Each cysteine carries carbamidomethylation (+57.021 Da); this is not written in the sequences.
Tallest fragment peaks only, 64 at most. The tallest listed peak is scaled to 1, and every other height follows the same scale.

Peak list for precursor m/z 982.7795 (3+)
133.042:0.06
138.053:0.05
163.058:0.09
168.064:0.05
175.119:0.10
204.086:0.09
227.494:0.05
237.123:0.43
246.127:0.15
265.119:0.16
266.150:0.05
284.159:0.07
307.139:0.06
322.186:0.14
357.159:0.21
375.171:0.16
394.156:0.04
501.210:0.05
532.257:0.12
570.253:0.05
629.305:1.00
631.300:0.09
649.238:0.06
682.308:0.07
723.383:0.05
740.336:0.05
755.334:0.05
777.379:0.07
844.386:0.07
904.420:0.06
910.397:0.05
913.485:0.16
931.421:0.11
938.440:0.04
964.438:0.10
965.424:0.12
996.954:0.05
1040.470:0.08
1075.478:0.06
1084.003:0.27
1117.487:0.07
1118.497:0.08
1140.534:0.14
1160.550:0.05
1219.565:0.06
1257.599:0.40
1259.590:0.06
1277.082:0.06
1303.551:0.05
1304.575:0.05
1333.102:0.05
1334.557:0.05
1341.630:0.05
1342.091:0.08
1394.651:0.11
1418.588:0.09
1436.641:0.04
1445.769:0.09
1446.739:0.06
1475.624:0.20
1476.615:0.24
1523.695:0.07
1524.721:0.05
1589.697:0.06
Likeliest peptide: TYEDGTISSNAANVEHPSCPPNPAYVR
Estimated confidence: 99%
Also possible: none
Formula: C125H188N36O45S
Calculated mass: 2945.3250 Da
Precursor mass error: -2.8 ppm
Matched intensity: 52%
Bonds covered: 14 of 26
From protein: StAR-related lipid transfer protein 5 (STARD5, A1A4M6)
Position in protein: 124-150
Stretches of unproven order: T1-Y2, G5-T6, N10-A11, A12-V14, S18-C19, P20-V26
Marked peaks: [(629.305, "y11^2"), (237.123, "a2"), (1257.599, "y11"), (1084.003, "y20^2"), (265.119, "b2"), (913.485, "y8"), (1140.534, "y21^2"), (1394.651, "y12"), (931.421, "y17-NH3^2"), (175.119, "y1"), (1040.470, "y19^2"), (1523.695, "y13"), (1277.082, "y24^2"), (1219.565, "y23^2"), (649.238, "b6-H2O"), (133.042, "imm(C(cam))"), (904.420, "y16^2"), (1075.478, "y20-NH3^2"), (1333.102, "y25-NH3^2"), (996.954, "y18^2"), (1160.550, "y10"), (1341.630, "y25^2"), (394.156, "b3")]

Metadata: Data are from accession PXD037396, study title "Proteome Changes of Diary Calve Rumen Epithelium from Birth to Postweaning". Sample organism: Bos taurus. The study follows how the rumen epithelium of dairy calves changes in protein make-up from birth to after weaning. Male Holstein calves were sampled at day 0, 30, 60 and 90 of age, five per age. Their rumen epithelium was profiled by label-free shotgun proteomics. The sample: strain: Holstein; material: rumen epithelium. Cleaved with trypsin. Acquired on Q Exactive HF with HCD.